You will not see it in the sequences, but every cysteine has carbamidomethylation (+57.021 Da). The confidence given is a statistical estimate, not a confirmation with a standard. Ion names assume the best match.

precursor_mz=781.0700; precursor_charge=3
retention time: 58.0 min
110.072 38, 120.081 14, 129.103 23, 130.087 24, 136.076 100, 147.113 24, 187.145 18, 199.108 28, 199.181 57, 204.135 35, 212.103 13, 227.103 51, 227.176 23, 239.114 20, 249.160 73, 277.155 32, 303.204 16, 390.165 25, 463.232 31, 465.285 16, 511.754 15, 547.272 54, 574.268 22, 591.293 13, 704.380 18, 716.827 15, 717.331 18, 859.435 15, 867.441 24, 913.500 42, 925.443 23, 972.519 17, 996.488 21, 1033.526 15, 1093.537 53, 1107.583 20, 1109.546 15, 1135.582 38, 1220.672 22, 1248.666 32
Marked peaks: none
Suggested sequence: no reliable match
Measured neutral mass: 2340.188 Da

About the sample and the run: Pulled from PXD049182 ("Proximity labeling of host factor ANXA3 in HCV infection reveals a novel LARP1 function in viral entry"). Enzyme: trypsin. Spectra from Q Exactive, fragmentation method HCD.